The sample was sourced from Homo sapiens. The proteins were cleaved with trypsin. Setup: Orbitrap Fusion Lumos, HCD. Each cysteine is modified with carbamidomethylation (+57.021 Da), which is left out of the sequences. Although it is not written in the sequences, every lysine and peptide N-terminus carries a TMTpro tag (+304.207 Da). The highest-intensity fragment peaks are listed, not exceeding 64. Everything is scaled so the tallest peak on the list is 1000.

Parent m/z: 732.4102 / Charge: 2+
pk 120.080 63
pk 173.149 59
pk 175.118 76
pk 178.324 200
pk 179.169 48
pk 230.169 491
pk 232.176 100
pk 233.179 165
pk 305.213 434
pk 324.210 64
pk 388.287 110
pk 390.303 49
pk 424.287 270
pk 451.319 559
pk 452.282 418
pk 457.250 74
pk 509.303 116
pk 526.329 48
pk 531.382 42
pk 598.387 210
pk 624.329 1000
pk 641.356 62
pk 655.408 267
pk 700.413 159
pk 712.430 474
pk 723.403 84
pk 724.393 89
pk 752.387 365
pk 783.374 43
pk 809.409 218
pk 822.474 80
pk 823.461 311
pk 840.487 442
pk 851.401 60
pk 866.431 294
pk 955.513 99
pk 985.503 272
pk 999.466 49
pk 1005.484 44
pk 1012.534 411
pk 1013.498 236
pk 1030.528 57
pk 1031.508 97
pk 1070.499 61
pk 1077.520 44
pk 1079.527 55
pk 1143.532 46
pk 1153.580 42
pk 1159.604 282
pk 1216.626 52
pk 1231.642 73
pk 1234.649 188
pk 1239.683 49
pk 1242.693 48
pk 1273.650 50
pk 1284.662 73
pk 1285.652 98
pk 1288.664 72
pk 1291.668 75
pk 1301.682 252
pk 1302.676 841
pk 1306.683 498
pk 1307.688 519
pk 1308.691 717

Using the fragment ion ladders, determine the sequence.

Precursor m/z 732.4102, charge 2+, neutral mass 1462.806 Da.

The y ladder begins at 19.018 (water plus a proton) and is read from the C-terminus:
y1 451.319: +432.301 = K(+304.21)
y2 598.387: +147.068 = F
y3 655.408: +57.021 = G
y4 712.430: +57.022 = G
y5 840.487: +128.057 = Q
y6 955.513: +115.026 = D
y7 1012.534: +57.021 = G
MH+ - last y ion: 451.28 = F with the terminal +304.21

b series, read from the N-terminus, beginning at a proton (1.007):
b1 452.282: +451.275 = F with the terminal +304.21
b2 509.303: +57.021 = G
b3 624.329: +115.026 = D
b4 752.387: +128.058 = Q
b5 809.409: +57.022 = G
b6 866.431: +57.022 = G
b7 1013.498: +147.067 = F
MH+ less water exceeds the last b ion by 432.30, corresponding to K(+304.21)

The peptide FGDQGGFK is the match, with a theoretical mass of 1462.807 Da.

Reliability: 0.99
Ions assigned: imm F (120.080), intact tag (305.213), a1 (424.287), y1 (451.319), b1 (452.282), b2 (509.303), y2 (598.387), b3 (624.329), y3 (655.408), y4 (712.430), prec-H2O^2 (723.403), a4 (724.393), b4 (752.387), b5 (809.409), y5-NH3 (823.461), y5 (840.487), b6 (866.431), y6 (955.513), a7 (985.503), y7 (1012.534), b7 (1013.498)